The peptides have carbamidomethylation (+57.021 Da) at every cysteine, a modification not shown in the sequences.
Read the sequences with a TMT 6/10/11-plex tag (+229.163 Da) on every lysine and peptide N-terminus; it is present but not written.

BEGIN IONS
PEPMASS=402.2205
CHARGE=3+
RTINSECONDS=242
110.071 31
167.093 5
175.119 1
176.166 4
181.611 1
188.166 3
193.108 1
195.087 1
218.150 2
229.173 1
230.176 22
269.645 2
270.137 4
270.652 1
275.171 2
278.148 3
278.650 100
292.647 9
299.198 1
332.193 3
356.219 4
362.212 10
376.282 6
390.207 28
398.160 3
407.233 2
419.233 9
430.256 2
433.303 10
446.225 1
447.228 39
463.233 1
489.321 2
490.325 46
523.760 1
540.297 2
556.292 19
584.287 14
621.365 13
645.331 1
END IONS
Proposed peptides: {"CGHMGGK": "secure"}
Mods: only the fixed ones; Chemical formula: C44[13C]8H87N13[15N]2O13S2; Theoretical neutral mass: 1203.6258 Da; Error: +11.5 ppm; Share of listed intensity explained: 57%; Bonds covered: 6 of 6; Stretches of unproven order: none
Explained peaks:
y3: 490.325
b2: 447.228
Imm-H: 110.071
b1: 390.207
a3: 556.292
b3: 584.287
y4: 621.365
a1: 362.212
y2: 433.303
a2: 419.233
b3++: 292.647
y1: 376.282

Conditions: The specimen is from Escherichia coli. Sample conditions: strain: DH5-alpha; material: cell lysate digest; medium: LB broth. Cleaved with trypsin. The instrument in this experiment was Orbitrap Fusion; ions were fragmented by HCD.